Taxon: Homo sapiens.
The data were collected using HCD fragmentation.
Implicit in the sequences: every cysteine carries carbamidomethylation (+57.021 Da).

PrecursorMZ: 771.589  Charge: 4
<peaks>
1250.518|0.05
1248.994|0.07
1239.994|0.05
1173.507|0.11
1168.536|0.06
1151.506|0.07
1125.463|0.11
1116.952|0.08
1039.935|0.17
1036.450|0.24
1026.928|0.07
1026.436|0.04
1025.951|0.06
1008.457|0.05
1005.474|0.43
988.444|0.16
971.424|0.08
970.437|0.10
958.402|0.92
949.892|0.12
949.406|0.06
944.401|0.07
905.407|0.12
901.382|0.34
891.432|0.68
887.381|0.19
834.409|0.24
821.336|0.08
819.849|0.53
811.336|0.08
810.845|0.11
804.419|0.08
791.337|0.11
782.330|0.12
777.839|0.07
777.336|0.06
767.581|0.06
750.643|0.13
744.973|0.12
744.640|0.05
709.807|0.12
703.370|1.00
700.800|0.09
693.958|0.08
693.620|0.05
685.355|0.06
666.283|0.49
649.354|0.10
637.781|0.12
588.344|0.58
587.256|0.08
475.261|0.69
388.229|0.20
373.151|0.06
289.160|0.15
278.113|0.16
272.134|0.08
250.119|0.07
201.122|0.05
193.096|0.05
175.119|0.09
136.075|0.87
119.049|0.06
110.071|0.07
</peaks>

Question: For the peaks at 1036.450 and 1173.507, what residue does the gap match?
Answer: The residue mass of histidine (H) is 137.059, which matches the gap of 137.057.

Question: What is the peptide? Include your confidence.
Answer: SGSYRDPAAMHTGSYGYNYNGMDLSVNR (0.99)

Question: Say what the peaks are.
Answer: 110.071 imm. H, 136.075 imm. Y, 175.119 y(1), 201.122 int LS, 250.119 int YN-CO, 272.134 y(2)-NH3, 278.113 int YN, 289.160 y(2), 388.229 y(3), 475.261 y(4), 587.256 b(11)++, 588.344 y(5), 637.781 b(12)++, 666.283 b(6), 685.355 y(6)-H2O, 693.620 b(19)+++, 693.958 b(19)+++ 13C, 700.800 b(14)-H2O++, 703.370 y(6), 709.807 b(14)++, 750.643 b(21)+++, 782.330 b(15)-H2O++, 791.337 b(15)++, 810.845 b(16)-H2O++, 811.336 b(16)-NH3++, 819.849 b(16)++, 834.409 y(7), 891.432 y(8), 901.382 b(17)++, 905.407 b(9), 949.892 b(18)-NH3++, 958.402 b(18)++, 988.444 y(9)-NH3, 1005.474 y(9), 1008.457 a(10), 1036.450 b(10), 1039.935 b(19)++, 1116.952 b(21)-NH3++, 1125.463 b(21)++, 1151.506 y(10)-NH3, 1168.536 y(10), 1173.507 b(11), 1239.994 b(23)-NH3++

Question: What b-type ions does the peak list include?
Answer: b6, b9, b10, b11, b12, b14, b15, b16, b17, b18, b19 and b21.